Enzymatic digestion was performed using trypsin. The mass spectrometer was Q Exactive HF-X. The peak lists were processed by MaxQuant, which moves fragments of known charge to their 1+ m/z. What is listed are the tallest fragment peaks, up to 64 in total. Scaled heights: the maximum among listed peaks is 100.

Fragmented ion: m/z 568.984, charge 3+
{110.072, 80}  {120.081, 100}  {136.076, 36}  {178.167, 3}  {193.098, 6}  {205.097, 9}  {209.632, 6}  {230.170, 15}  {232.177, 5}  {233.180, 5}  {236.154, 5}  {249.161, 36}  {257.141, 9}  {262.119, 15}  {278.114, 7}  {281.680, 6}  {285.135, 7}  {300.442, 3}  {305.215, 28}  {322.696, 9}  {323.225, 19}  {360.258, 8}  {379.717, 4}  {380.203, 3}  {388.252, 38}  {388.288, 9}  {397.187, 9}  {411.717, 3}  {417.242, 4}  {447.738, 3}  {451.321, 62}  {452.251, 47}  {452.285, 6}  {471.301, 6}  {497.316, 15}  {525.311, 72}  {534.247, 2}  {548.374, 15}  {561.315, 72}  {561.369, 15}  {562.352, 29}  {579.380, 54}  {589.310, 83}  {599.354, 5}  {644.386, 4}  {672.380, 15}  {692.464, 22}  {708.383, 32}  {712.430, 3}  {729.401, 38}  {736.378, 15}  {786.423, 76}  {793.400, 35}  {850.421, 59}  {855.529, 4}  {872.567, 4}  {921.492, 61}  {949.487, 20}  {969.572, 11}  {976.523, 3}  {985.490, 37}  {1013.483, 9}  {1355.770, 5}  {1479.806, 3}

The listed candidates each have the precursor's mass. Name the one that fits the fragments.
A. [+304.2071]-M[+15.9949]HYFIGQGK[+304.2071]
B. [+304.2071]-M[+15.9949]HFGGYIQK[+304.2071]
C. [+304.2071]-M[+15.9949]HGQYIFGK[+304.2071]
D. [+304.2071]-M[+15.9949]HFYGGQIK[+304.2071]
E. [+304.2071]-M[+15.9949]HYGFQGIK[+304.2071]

[+304.2071]-M[+15.9949]HFGGYIQK[+304.2071], listed as B. Series b and y, matched ions: 3 for A, 11 for B, 3 for C, 7 for D and 3 for E.

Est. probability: 0.99
Peak assignments: y_1 451.321, y_2 579.380, y_3 692.464, y_4 855.529, y_6 969.572, b_1 452.251, b_2 589.310, b_3 736.378, b_4 793.400, b_5 850.421, b_6 1013.483, y_2-H2O 561.369, y_2-NH3 562.352, y_2-NH3^2+ 281.680, b_2-CH4SO 525.311, b_3-CH4SO 672.380, b_4-CH4SO 729.401, b_5-CH4SO 786.423, b_6-CH4SO 949.487, a_2 561.315, a_3 708.383, a_6 985.490, int(FG) 205.097, int(HF-CO) 257.141, int(FGG) 262.119, int(GGY) 278.114, int(HF) 285.135, imm H 110.072, imm F 120.081, imm Y 136.076, tag ion 305.215